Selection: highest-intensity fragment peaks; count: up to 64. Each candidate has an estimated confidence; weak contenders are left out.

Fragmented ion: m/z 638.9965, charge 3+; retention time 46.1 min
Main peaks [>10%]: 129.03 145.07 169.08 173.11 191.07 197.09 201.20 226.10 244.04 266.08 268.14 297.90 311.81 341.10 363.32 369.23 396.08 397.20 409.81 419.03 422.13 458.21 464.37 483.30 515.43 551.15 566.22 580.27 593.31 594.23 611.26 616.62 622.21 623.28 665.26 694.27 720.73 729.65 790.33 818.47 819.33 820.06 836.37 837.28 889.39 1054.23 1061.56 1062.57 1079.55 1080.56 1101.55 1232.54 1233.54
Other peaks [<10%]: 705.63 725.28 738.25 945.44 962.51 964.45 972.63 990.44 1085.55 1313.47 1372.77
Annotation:
| m/z | ion |
|---|---|
| 611.26 | b6 |
| 191.07 | y2 |
| 836.37 | b8 |
| 594.23 | b6-NH3 |
| 818.47 | b8-H2O or b16-H2O++ |
| 244.04 | y3-H2O |
| 458.21 | y5 |
| 837.28 | b8 iso1 |
| 729.65 | b14++ |
| 1232.54 | b12 |
| 1079.55 | y11 |
| 419.03 | b8++ |
| 483.30 | b5 |
| 551.15 | b11++ |
| 665.26 | b13++ or y7-H2O |
| 1101.55 | b11 |
| 1080.56 | y11 iso1 |
| 593.31 | b6-H2O |
| 1233.54 | b12 iso1 |
| 616.62 | b12++ |
Match: AAKPDQPQPPAMPQPVATA
Certainty: 0.99
Chemical formula: C84H135N23O26S
Calculated mass: 1913.9669 Da
Mass error: +0.4 ppm
Matched intensity: 37%
Bonds covered: 7 of 18
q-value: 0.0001
Source protein: Small ribosomal subunit protein uS3A (rps3-a, P02350)
Residues: 228-246
Organism: Xenopus laevis
Stretches of unproven order: A1-D5, P7-Q8, P9-A11, P13-Q14, P15-A17, T18-A19

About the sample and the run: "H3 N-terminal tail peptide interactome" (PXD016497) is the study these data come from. Source species: Xenopus laevis. Conditions of this sample: material: egg extract; extract: biotinylated H3.3 N-terminal tail peptide pull-down, streptavidin beads. The proteins underwent trypsin digestion. Note that the data were acquired on Orbitrap Fusion with HCD fragmentation. Fragment tolerance: 0.5 m/z.